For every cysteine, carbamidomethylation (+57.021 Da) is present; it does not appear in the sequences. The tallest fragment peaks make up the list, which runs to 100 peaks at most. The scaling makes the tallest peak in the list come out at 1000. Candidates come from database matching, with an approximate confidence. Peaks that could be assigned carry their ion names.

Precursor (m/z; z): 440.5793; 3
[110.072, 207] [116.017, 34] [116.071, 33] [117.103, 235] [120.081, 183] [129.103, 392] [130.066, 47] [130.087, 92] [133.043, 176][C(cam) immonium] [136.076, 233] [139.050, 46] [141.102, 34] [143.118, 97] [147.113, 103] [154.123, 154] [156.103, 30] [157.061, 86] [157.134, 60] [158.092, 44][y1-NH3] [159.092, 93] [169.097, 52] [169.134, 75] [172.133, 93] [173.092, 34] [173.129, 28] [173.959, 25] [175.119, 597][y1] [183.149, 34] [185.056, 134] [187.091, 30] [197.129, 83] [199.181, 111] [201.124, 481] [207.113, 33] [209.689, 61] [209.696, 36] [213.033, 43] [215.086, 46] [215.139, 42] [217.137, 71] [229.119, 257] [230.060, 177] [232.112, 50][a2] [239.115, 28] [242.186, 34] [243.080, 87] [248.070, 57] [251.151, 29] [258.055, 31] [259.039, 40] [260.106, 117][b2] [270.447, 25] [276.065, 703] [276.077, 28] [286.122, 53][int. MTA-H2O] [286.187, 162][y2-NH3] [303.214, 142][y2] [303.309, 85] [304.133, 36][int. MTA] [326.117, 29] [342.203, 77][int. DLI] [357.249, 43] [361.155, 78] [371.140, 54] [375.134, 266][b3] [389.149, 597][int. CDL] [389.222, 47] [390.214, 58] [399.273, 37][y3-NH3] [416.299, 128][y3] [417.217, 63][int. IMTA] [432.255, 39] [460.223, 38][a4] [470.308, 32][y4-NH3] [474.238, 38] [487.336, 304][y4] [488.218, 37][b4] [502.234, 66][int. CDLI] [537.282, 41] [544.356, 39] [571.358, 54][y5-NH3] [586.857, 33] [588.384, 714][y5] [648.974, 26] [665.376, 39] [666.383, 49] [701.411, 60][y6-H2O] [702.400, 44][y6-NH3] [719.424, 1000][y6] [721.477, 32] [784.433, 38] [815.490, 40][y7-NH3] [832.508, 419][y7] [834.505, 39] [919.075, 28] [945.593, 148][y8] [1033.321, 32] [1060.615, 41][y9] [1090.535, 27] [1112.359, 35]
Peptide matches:
1. VCDLIMTAIKR, near certain
Modified residues: only the fixed ones
Calculated mass: 1318.7101 Da
Backbone bonds with an ion: 9 of 10
Stretches of unproven order: V1-C2

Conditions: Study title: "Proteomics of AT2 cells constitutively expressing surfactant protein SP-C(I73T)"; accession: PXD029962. The sample analysed here came from Mus musculus. Experimental condition: strain: C57BL/6J; material: isolated lung alveolar type 2 cells; genotype: Sftpc I73T knock-in with Emc3 deletion in AT2 cells (I73T/CreERT;Emc3 flox/flox). Proteins were proteolysed with trypsin. Recorded with HCD fragmentation (instrument: Q Exactive HF).